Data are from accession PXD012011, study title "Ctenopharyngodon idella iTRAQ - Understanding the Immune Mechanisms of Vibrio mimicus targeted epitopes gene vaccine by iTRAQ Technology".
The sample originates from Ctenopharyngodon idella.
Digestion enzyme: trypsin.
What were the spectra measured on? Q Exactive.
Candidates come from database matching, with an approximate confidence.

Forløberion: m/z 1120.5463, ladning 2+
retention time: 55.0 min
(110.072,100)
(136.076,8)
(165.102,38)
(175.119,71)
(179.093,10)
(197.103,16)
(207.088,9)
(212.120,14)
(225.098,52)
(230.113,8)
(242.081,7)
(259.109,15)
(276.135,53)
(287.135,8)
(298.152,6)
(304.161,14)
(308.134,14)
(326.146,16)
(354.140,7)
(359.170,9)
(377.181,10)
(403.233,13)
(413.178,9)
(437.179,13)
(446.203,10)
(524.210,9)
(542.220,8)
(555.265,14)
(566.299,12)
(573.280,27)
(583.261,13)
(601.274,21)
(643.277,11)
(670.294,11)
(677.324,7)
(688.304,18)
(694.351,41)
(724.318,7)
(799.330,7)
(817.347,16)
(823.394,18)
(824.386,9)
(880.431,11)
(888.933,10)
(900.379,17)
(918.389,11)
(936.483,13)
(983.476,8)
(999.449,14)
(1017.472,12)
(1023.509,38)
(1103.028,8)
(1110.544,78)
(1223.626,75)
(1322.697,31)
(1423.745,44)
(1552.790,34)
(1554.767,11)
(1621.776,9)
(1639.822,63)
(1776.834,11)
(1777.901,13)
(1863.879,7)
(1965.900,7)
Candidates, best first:
1. FQTSHSETVLSSLEQYVER, probability 99%
Mods: none | Elemental formula: C97H150N26O35 | Calculated monoisotopic mass: 2239.0757 Da | Mass error: +1.1 ppm | Intensity explained: 83% | Protein match: Endoplasmin (Hsp90, D2KQI8) | Protein's organism: Ctenopharyngodon idella | Neutral mass: 2239.078 Da | Order not shown by the fragments: F1-Q2
Marked peaks: {"110.07": "immonium H", "1110.54": "y9", "1223.63": "y10", "175.12": "y1", "1639.82": "y14", "276.14": "b2", "225.10": "int(SH)", "1423.75": "y12", "694.35": "y5", "1023.51": "y8", "1552.79": "y13", "1322.70": "y11", "573.28": "a5", "601.27": "b5", "823.39": "y6", "688.30": "b6", "900.38": "b8-H2O", "197.10": "int(SH-CO)", "326.15": "int(TSH)", "817.35": "b7", "259.11": "b2-NH3", "308.13": "int(TSH-H2O)", "999.45": "b9-H2O", "304.16": "y2", "583.26": "b5-H2O", "936.48": "y7", "403.23": "y3", "566.30": "y4", "1017.47": "b9", "880.43": "y15-NH3 2+", "918.39": "b8", "670.29": "b6-H2O", "446.20": "b4-H2O", "888.93": "y15 2+", "377.18": "b3", "359.17": "b3-H2O", "413.18": "int(TSHS)", "207.09": "int(SH-H2O)", "136.08": "immonium Y", "287.14": "y2-NH3", "230.11": "int(QT)", "677.32": "y5-NH3", "354.14": "int(HSE)", "799.33": "b7-H2O"}